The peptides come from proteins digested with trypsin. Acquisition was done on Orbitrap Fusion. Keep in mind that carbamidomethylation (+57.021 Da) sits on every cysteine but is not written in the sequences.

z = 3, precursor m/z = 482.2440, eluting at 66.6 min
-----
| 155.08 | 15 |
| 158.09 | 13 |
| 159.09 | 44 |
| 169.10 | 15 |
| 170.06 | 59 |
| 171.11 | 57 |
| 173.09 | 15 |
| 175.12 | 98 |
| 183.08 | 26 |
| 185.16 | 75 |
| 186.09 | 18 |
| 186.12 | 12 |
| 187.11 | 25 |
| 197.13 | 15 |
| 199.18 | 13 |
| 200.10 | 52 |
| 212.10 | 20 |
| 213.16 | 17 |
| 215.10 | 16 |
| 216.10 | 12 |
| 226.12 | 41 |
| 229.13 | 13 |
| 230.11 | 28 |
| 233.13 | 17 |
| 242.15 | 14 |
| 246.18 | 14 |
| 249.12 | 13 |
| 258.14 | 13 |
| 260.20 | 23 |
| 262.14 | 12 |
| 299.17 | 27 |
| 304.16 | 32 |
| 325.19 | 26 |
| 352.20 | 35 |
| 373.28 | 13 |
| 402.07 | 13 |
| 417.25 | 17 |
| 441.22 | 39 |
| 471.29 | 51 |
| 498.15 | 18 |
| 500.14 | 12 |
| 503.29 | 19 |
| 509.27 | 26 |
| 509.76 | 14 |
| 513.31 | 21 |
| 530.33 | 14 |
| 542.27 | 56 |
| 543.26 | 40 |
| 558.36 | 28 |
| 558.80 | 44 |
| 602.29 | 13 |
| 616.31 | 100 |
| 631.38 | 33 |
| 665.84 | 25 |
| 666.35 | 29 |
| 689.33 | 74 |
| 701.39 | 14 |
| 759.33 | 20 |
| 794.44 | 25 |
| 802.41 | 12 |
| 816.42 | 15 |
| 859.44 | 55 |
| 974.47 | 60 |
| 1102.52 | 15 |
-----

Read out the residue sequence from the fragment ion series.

The precursor at m/z 482.2440, charge 3+, has a neutral mass of 1443.710 Da.

For the y series, read from the C-terminus and start from water plus a proton (19.018):
y1 175.12: +156.10 = R
y2 304.16: +129.04 = E
y3 441.22: +137.06 = H
y4 542.27: +101.05 = T
y5 689.33: +147.06 = F
y6 802.41: +113.08 = L/I
y7 859.44: +57.03 = G
y8 974.47: +115.03 = D
y9 1102.52: +128.05 = Q
From the final y ion to the full peptide (MH+): 342.20 = perhaps R + W (order unknown)

b series, reading in from the N-terminus, initial value a proton (1.007):
b2 171.11: +170.10 = perhaps A + V, or G + L/I (order unknown)
b3 242.15: +71.04 = A

From b 242.15, y 1102.52 and the neutral mass: 101.05 = T

The steps fix <gap 170.10>ATQDGLFTHER, where a mass stands for residues that they leave open. Any L could be I.

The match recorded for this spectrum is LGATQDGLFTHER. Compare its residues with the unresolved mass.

LG weighs 170.106, for the gap of 170.10.
Calculated mass 1443.711 Da; observed 1443.710 Da.

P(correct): 0.99
Fragment ions: 158.09 is y1-NH3, 171.11 is b2, 175.12 is y1, 212.10 is GAT-H2O internal, 230.11 is GAT internal, 242.15 is b3, 304.16 is y2, 325.19 is b4-H2O, 441.22 is y3, 542.27 is y4, 602.29 is y10++, 689.33 is y5, 802.41 is y6, 859.44 is y7, 974.47 is y8, 1102.52 is y9